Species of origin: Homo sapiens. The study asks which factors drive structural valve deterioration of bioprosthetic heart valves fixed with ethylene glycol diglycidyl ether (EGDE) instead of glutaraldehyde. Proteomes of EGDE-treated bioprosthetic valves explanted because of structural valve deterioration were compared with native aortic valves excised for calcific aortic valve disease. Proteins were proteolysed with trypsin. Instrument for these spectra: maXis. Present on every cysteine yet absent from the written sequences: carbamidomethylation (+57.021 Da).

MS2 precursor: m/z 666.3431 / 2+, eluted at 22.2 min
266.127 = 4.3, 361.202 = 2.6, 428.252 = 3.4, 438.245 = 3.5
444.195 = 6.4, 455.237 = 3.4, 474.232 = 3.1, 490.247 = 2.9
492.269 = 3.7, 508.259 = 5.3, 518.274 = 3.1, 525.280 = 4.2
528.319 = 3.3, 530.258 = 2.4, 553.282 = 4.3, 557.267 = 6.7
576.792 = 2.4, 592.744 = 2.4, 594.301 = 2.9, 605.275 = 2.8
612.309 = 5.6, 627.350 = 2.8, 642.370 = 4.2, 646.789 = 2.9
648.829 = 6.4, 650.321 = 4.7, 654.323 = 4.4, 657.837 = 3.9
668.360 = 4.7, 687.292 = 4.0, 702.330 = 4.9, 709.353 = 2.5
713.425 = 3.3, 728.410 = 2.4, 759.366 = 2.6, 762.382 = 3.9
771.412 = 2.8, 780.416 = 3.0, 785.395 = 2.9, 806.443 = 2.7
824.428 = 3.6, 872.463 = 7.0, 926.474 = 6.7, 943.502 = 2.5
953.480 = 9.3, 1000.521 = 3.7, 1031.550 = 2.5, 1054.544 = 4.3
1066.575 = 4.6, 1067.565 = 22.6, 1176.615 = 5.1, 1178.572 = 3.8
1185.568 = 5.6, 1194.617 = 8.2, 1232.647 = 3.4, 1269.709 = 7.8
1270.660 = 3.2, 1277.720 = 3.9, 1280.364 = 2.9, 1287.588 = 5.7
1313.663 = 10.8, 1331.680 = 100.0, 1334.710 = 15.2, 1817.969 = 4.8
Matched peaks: 553.282 = y(4), 654.323 = y(5) +T, 824.428 = y(7) +GL, 953.480 = y(8) +E, 1066.575 = y(9) +L, 1194.617 = y(10) +Q, 266.127 = b(2) +HQ, 508.259 = b(4) +LE, 926.474 = b(8), 1054.544 = b(9) +Q, 1185.568 = b(10) +M, 525.280 = y(9)-NH3^2, 1176.615 = y(10)-H2O, 361.202 = b(3)-H2O, 490.247 = b(4)-H2O, 762.382 = b(7)-NH3, 657.837 = precursor-NH3^2, 1331.680 = precursor
Candidates, best first:
1. HQLEGLTFQMK (99%)
Chemical formula: C59H94N16O17S; Calculated mass: 1330.6704 Da; Error: +1.0 ppm; Bond coverage: 9 of 10; Taxon: Homo sapiens